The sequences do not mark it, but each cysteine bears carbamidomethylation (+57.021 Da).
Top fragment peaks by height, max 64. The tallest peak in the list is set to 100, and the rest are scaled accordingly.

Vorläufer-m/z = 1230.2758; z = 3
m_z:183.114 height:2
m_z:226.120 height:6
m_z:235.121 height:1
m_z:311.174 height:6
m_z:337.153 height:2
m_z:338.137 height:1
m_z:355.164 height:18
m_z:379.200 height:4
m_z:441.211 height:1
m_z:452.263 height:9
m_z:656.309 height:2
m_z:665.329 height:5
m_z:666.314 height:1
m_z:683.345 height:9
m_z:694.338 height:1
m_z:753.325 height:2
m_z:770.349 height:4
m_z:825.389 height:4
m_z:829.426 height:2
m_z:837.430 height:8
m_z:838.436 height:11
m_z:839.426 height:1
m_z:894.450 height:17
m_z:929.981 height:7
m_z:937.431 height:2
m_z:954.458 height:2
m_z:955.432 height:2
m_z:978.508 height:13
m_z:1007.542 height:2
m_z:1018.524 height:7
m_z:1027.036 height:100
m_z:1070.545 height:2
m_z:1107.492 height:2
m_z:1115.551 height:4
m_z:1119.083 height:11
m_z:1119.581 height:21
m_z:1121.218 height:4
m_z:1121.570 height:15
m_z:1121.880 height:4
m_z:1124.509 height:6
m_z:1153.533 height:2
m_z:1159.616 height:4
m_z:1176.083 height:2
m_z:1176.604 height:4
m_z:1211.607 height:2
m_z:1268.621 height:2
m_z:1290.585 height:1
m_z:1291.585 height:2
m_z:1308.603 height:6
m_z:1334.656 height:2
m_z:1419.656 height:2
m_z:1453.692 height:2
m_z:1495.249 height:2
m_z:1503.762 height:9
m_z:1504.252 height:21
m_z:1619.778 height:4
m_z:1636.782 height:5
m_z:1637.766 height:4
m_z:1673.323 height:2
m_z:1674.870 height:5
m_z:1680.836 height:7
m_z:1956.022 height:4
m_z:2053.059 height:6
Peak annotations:
452.26	y4
837.43	y8
894.45	y9 +G
1007.54	y10 +L
1121.57	y11 +N
1674.87	y16
929.98	y18(2+) +PS
1956.02	y19 +P
978.51	y19(2+)
2053.06	y20 +P
1027.04	y20(2+)
1070.55	y21(2+) +S
1119.08	y22(2+) +P
1176.08	y23(2+) +N
1211.61	y24(2+) +A
1268.62	y25(2+) +N
1503.76	y29(2+)
1680.84	y32(2+) +PQE
683.35	b6
1636.78	b15
829.43	y16-NH3(2+)
1018.52	y20-NH3(2+)
1495.25	y29-NH3(2+)
183.11	b2-H2O
311.17	b3-H2O
665.33	b6-H2O
666.31	b6-NH3
1619.78	b15-NH3
226.12	int(QP)
235.12	int(PH)
337.15	int(PQE-H2O)
355.16	int(PQE)
379.20	int(PSPP)
441.21	int(SQPQ)
656.31	int(PELMNA)
1119.58	y22(2+) iso1
1504.25	y29(2+) iso1
Assignment: ISQPQEPELMNANPSPPPSPSQQINLGPSSNPHAK
Match confidence: 0.90
Mods: none
Molecular formula: C158H250N46O54S
Monoisotopic mass: 3687.7951 Da
Error: +2.8 ppm
Explained intensity: 81%
Bonds covered: 16 of 34
Source protein: Serine/threonine-protein kinase Sgk1 (SGK1, O00141)
Taxon: Homo sapiens
Neutral mass: 3687.806 Da
Order not fixed by the main ion series: I1-Q3, P4-E6, P7-M10, P18-S19, P20-I24, P28-N31, P32-K35

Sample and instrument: The analysed material came from Homo sapiens. Proteolysis was carried out with trypsin. Fragmentation: HCD.